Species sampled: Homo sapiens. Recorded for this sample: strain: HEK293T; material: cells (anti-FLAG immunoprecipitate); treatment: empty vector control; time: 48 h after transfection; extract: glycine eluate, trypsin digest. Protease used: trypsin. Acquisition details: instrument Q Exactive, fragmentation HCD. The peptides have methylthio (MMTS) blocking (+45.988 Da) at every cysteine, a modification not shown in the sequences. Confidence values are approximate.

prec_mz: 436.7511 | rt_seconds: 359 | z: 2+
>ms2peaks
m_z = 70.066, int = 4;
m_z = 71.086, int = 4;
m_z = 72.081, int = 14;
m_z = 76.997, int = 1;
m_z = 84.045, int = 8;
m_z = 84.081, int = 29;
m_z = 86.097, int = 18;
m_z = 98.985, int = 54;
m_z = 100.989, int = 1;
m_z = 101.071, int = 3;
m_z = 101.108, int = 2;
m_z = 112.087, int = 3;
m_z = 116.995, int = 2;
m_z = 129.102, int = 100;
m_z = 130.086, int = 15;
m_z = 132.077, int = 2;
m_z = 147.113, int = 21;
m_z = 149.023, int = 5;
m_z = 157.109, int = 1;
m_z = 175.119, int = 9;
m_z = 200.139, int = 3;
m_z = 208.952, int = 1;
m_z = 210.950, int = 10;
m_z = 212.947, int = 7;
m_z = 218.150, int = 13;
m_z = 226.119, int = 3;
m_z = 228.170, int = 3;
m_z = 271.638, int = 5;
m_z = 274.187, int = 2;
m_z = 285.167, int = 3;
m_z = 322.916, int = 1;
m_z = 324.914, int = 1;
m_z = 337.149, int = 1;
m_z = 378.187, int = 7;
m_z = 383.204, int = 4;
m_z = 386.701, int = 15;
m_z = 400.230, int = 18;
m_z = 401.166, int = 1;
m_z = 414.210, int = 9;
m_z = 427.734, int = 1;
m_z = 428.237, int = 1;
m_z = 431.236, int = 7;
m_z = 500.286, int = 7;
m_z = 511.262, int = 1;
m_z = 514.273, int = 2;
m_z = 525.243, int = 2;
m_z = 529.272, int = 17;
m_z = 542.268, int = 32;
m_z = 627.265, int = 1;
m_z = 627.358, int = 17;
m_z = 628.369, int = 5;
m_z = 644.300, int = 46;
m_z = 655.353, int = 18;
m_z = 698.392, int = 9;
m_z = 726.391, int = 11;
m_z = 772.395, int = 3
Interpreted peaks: 147.11 -> y(1) +K, 218.15 -> y(2) +A, 285.17 -> b(2) +RQ, 414.21 -> b(3) +E, 542.27 -> b(4) +Q, 271.64 -> b(4)^2, 655.35 -> b(5) +I, 726.39 -> b(6) +A, 129.10 -> y(1)-H2O, 130.09 -> y(1)-NH3, 200.14 -> y(2)-H2O, 525.24 -> b(4)-NH3, 514.27 -> a(4), 627.36 -> a(5), 698.39 -> a(6), 428.24 -> parent-NH3^2, 84.05 -> E-H2O immonium, 84.08 -> K-NH3 immonium, 86.10 -> L/I immonium, 101.07 -> Q immonium, 101.11 -> K immonium, 112.09 -> R-NH3 immonium
Putative IDs: {"RQEQIAK": "tentative, 40%", "KAH(ox)SKSAK": "speculative, 15%"}
Another sequence also explains some of the peaks.
Neutral mass: 871.488 Da